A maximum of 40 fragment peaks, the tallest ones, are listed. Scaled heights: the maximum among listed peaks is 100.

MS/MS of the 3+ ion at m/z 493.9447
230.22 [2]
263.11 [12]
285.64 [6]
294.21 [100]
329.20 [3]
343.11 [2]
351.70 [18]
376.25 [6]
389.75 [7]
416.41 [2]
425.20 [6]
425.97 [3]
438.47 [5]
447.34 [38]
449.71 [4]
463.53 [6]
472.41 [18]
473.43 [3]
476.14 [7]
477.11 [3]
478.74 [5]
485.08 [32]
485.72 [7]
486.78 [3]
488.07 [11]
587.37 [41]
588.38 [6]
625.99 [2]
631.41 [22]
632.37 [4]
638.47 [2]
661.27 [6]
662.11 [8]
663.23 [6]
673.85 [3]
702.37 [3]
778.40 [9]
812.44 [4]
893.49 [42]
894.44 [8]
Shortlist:
#1 [+229.1629]-VSSQFDPNK[+229.1629] (confidence 99%)
Elemental formula: C60[13C]8H108N14[15N]2O20
Calculated monoisotopic mass: 1478.8135 Da
Mass error: -0.8 ppm
Matched intensity: 73%
Bonds covered: 5 of 8
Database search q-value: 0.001
Protein match: Exosome complex component 10 (EXOSC10, Q01780)
Organism: Homo sapiens
Measured neutral mass: 1478.812 Da
Fragment annotation:
y_3++: 294.21
b_1+: 329.20
y_4++: 351.70
y_1+: 376.25
b_5++: 389.75
y_5++: 425.20
b_6++: 447.34
y_2-H2O+: 472.41
y_2-H2O+ isotope: 473.43
precursor-H2O+++: 488.07
y_3+: 587.37
y_3+ isotope: 588.38
b_4+: 631.41
b_4+ isotope: 632.37
y_4+: 702.37
b_5+: 778.40
b_6+: 893.49
b_6+ isotope: 894.44

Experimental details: Organism: Homo sapiens. Digestion protease: trypsin. Data were collected with CID fragmentation on Orbitrap Fusion Lumos. Expect fragment mass errors of up to 0.5 m/z.